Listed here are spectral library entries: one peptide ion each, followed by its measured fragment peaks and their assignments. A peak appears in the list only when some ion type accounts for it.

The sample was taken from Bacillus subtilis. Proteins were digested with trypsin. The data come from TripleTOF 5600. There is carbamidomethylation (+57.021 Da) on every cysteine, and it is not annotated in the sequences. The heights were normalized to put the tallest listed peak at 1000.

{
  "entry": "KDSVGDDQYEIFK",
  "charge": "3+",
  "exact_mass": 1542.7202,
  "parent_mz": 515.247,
  "mz_values": [84.083,86.098,102.057,120.084,129.104,130.088,136.074,147.113,226.120,244.130,265.119,293.113,294.181,402.235,407.269,412.217,430.225,518.297,536.303,602.286,699.375,810.416],
  "intensity_values": [800,302,172,384,439,247,581,412,262,631,357,254,1000,220,275,192,145,228,220,274,439,138],
  "ann": ["immonium K-NH3","immonium L/I","immonium E","immonium F","y1-H2O+","y1-NH3+","immonium Y","y1+","b2-H2O+","b2+","int. YE-CO","int. YE","y2+","a4+","y3+","b4-H2O+","b4+","y4-H2O+","y4+","b6+","y5+","y6-NH3+"]
}
Confidence in the match: 99%

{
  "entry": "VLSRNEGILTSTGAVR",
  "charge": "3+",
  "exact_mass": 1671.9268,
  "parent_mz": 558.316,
  "mz_values": [175.116,243.144,341.185,503.292,590.324,691.382,699.380,730.903,739.380,756.398,869.479,954.568,982.571],
  "intensity_values": [479,365,231,459,842,1000,298,274,388,727,727,390,206],
  "ann": ["y1+","y5-H2O++","b6-H2O++","y5+","y6+","y7+","b6+","y14++","b7-NH3+","b7+","b8+","a9+","b9+"]
}
Confidence in the match: 99%